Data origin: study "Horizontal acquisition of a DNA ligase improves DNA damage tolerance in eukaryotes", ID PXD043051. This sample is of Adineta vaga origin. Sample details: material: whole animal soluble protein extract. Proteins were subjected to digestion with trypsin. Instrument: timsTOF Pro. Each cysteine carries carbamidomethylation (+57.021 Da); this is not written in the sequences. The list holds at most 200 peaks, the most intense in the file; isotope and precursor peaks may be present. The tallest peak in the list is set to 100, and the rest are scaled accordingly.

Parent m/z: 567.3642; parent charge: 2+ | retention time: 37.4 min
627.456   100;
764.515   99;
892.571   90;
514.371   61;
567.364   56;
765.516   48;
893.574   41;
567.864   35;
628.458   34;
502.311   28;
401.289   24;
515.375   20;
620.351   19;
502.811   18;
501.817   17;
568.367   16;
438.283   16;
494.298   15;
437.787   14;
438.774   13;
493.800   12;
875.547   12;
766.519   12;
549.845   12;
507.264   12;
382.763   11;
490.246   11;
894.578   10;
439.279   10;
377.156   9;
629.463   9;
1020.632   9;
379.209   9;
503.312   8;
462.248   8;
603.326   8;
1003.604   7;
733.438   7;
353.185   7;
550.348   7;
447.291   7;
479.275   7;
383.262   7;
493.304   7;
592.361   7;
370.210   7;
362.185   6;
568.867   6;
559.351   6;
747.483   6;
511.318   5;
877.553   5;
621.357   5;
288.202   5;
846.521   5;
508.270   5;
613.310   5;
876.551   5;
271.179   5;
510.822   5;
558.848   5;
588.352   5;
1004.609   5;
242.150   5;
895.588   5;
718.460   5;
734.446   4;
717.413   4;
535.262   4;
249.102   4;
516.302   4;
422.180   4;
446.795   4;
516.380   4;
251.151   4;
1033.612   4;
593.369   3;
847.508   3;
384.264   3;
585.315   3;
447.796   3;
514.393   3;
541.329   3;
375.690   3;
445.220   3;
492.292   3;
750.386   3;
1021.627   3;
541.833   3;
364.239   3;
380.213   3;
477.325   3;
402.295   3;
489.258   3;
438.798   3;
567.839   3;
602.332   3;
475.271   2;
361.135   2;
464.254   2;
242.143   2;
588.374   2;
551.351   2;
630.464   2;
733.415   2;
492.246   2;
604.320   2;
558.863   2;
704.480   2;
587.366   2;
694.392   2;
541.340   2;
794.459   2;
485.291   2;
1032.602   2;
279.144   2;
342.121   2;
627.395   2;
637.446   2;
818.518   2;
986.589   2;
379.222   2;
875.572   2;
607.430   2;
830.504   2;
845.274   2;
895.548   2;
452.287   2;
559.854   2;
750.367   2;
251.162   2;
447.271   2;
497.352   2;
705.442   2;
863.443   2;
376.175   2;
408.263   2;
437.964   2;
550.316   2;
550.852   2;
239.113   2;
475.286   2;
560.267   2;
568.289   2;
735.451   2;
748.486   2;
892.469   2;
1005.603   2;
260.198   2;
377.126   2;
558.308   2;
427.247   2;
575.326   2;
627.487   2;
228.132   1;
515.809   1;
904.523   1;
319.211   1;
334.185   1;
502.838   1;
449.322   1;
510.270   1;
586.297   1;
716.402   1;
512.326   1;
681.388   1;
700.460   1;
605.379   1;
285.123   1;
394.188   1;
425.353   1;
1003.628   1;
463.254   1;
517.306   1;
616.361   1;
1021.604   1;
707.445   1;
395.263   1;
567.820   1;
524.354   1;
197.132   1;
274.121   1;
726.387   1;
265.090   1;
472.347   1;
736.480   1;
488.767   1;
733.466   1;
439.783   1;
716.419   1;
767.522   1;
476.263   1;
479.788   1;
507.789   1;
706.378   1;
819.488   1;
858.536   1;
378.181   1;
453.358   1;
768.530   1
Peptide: LQQHLILLR [99%]
Modifications: none | Elemental formula: C52H92N16O12 | Theoretical neutral mass: 1132.7081 Da | Bonds covered: 7 of 8 | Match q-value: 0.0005 | Residues whose order the peaks leave open: L8-R9
Fragment annotation: b2 at 242.150, int HL at 251.151, y2-NH3 at 271.179, y2 at 288.202, b3-NH3 at 353.185, b3 at 370.210, int QHL at 379.209, int QHL M+1 at 380.213, y6^2 at 382.763, y6^2 M+1 at 383.262, y3 at 401.289, y3 M+1 at 402.295, y7-NH3^2 at 438.283, y7^2 at 446.795, a4 at 479.275, b4-H2O at 489.258, b4-NH3 at 490.246, int QHLI at 492.292, y4-NH3 at 497.352, y8-NH3^2 at 502.311, y8-NH3^2 M+1 at 502.811, y8-NH3^2 M+2 at 503.312, b4 at 507.264, b4 M+1 at 508.270, y8^2 at 510.822, y4 at 514.371, y4 M+1 at 515.375, y4 M+2 at 516.380, prec-NH3^2 at 558.848, prec-NH3^2 M+1 at 559.351, prec-NH3^2 M+2 at 559.854, prec^2 at 567.364, prec^2 M+1 at 567.864, prec^2 M+2 at 568.367, prec^2 M+3 at 568.867, a5 at 592.361, a5 M+1 at 593.369, b5-H2O at 602.332, b5-NH3 at 603.326, b5 at 620.351, b5 M+1 at 621.357, y5 at 627.456, y5 M+1 at 628.458, y5 M+2 at 629.463, y5 M+3 at 630.464, a6 at 705.442, b6-NH3 at 716.402, b6 at 733.438, b6 M+1 at 734.446, b6 M+2 at 735.451, y6-NH3 at 747.483, y6-NH3 M+1 at 748.486, y6 at 764.515, y6 M+1 at 765.516, y6 M+2 at 766.519, y6 M+3 at 767.522, b7 at 846.521, y7-NH3 at 875.547, y7-NH3 M+1 at 876.551, y7-NH3 M+2 at 877.553, y7 at 892.571, y7 M+1 at 893.574, y7 M+2 at 894.578, y7 M+3 at 895.588, y8-NH3 at 1003.604, y8-NH3 M+1 at 1004.609, y8 at 1020.632, y8 M+1 at 1021.627